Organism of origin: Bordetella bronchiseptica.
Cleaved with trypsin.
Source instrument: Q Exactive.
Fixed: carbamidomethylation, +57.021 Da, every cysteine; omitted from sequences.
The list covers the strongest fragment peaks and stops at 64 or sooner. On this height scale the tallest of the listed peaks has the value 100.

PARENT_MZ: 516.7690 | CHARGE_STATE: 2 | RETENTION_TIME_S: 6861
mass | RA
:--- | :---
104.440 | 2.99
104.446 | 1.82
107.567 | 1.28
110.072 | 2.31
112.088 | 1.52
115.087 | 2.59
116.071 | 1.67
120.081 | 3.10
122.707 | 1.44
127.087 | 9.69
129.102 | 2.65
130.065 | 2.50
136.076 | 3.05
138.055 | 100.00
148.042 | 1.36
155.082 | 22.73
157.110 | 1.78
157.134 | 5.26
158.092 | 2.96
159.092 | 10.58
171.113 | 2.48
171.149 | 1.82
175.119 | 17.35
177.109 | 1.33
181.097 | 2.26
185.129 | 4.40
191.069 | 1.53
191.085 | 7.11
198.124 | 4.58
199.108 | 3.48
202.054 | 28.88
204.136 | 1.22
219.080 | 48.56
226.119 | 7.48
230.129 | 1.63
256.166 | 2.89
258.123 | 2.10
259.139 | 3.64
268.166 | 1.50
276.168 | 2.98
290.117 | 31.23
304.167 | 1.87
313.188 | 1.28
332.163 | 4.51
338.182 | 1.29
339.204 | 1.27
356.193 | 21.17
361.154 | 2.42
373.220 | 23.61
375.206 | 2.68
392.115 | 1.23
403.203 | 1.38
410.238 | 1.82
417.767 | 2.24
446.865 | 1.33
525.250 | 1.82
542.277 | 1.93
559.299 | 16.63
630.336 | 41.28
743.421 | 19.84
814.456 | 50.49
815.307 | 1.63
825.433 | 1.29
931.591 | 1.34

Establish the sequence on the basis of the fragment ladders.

The neutral mass calculated from the precursor m/z 516.7690 and charge 2+ is 1031.523 Da.

y series from the C-terminal end, starting value H2O + H+ (19.018):
y1 175.119: +156.101 = R
y2 276.168: +101.049 = T
y3 373.220: +97.052 = P
y4 559.299: +186.079 = W
y5 630.336: +71.037 = A
y6 743.421: +113.085 = L/I
y7 814.456: +71.035 = A
Difference between MH+ and the last y ion: 218.07 = a mass that would fit A + M(+15.99), or M + S

Reading from the N-terminal end, the b series starts at a proton (1.007):
b2 219.080: +218.073 = a mass that would fit A + M(+15.99), or M + S
b3 290.117: +71.037 = A
b4 403.203: +113.086 = L/I

Putting the steps together: [218.073]ALAWPTR. This is not a full sequence. Mass does not tell L from I, so L stands for either.

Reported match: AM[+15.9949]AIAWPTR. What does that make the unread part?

218.073: AM[+15.9949], 218.073 by calculation
Whole peptide: calculated 1031.522 Da, measured 1031.523.

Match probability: 0.99
Labelled peaks: 112.088 [immonium R-NH3]; 155.082 [b2-CH4SO]; 157.110 [y1-H2O]; 157.134 [internal AI-CO]; 158.092 [y1-NH3]; 159.092 [immonium W]; 171.113 [internal PT-CO]; 175.119 [y1]; 181.097 [internal PT-H2O]; 185.129 [internal AI]; 191.085 [a2]; 199.108 [internal PT]; 219.080 [b2]; 226.119 [b3-CH4SO]; 230.129 [internal AW-CO]; 256.166 [internal AIA]; 258.123 [internal AW]; 259.139 [y2-NH3]; 276.168 [y2]; 290.117 [b3]; 332.163 [internal M[+15.9949]AI]; 339.204 [b4-CH4SO]; 356.193 [y3-NH3]; 373.220 [y3]; 375.206 [a4]; 403.203 [b4]; 410.238 [b5-CH4SO]; 542.277 [y4-NH3]; 559.299 [y4]; 630.336 [y5]; 743.421 [y6]; 814.456 [y7]